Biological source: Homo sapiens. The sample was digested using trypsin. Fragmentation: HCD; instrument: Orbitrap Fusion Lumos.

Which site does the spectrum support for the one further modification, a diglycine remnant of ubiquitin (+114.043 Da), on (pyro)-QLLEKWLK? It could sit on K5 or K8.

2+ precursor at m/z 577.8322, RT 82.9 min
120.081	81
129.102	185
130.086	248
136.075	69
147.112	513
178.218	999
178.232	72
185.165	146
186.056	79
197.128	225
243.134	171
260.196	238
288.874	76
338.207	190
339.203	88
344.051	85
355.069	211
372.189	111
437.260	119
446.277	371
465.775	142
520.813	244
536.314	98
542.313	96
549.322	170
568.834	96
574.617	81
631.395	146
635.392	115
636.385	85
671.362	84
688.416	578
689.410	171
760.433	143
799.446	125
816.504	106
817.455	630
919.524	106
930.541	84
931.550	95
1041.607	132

The fragment evidence, y1 at 147.112, y2 at 260.196 and y3 at 446.277, agrees with K5 but not with K8. The modification is assigned to K5: (pyro)-QLLEK(gg)WLK.

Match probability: 0.99
Fragment ions: y1 +K (147.112), y2 +L (260.196), y3 +W (446.277), y4 +K(gg) (688.416), y5 +E (817.455), y6 +L (930.541), y6^2 (465.775), b3 +(pyro)-QLL (338.207), y1-18 (129.102), y1-17 (130.086), y5-18 (799.446), a2 (197.128), prec-18^2 (568.834), LE internal (243.134), EK(gg) internal (372.189), y6 M+1 (931.550)